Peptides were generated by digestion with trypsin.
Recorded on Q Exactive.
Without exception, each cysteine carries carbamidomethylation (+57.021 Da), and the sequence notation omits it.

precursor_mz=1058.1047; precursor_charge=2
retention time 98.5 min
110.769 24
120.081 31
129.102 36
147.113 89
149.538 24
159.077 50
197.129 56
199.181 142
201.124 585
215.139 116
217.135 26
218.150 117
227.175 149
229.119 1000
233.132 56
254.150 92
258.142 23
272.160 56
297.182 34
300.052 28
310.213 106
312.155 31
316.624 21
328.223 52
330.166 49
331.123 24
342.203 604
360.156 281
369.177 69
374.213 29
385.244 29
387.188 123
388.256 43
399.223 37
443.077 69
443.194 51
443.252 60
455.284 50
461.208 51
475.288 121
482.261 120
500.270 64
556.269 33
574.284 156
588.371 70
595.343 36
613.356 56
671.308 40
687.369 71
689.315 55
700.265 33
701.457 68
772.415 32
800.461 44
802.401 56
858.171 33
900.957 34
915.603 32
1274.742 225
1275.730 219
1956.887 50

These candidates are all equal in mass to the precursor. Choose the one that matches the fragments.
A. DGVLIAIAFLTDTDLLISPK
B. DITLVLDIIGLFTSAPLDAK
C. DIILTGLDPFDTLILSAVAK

Option: C; peptide: DIILTGLDPFDTLILSAVAK.

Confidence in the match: confident
Peak identities: 147.113 y1+; 218.150 y2+; 388.256 y4+; 475.288 y5+; 588.371 y6+; 701.457 y7+; 1274.742 y12+; 229.119 b2+; 342.203 b3+; 455.284 b4+; 613.356 b6+; 129.102 y1-H2O+; 595.343 b6-H2O+; 201.124 a2+; 159.077 int TG; 197.129 int LT-H2O; 199.181 int II-CO; 215.139 int LT; 227.175 int II; 254.150 int LTG-H2O; 272.160 int LTG; 310.213 int ILT-H2O; 312.155 int DTL-H2O; 328.223 int ILT; 330.166 int DTL; 360.156 int DPF; 385.244 int ILTG; 387.188 int TGLD; 443.252 int DTLI; 574.284 int PFDTL; 687.369 int PFDTLI; 120.081 imm(F)